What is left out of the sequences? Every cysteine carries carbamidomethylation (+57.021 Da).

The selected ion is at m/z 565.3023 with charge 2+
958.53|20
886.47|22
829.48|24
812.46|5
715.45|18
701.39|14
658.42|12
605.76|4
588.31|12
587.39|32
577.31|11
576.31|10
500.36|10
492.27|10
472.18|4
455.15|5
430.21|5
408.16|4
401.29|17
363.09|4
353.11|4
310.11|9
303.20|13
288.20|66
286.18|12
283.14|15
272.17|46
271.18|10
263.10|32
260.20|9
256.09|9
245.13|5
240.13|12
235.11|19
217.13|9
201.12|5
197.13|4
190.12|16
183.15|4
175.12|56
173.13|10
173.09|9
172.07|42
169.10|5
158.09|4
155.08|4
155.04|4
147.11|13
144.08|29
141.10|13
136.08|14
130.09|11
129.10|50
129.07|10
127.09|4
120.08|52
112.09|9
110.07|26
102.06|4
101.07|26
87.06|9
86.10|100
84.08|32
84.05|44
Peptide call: [Carbamyl]-QENGASVILR (confidence 99%)
Molecular formula: C46H80N16O17
Matched intensity: 49%
Backbone bonds with an ion: 9 of 9
Organism: Homo sapiens
Residues whose order the peaks leave open: none
Fragment assignments: 86.10 (imm L/I); 288.20 (y2+); 175.12 (y1+); 84.05 (imm E-H2O); 172.07 (b1+); 587.39 (y5+); 144.08 (a1+); 101.07 (imm Q); 829.48 (y8+); 958.53 (y9+); 715.45 (y7+); 401.29 (y3+); 658.42 (y6+); 500.36 (y4+); 271.18 (y2-NH3+); 129.07 (internal GA); 87.06 (imm N); 112.09 (imm R-NH3); 812.46 (y8-NH3+); 455.15 (b4-NH3+); 158.09 (y1-NH3+); 102.06 (imm E); 472.18 (b4+)

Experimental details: Origin (species): Homo sapiens. Sample details: material: lung tissue; clinical group: adjacent non-tumor lung; method: label-free LC-MS/MS, Q Exactive, basic reversed-phase fractionation; fraction: bRPLC fraction 04. Protein cleavage by trypsin. Spectra were acquired by HCD fragmentation.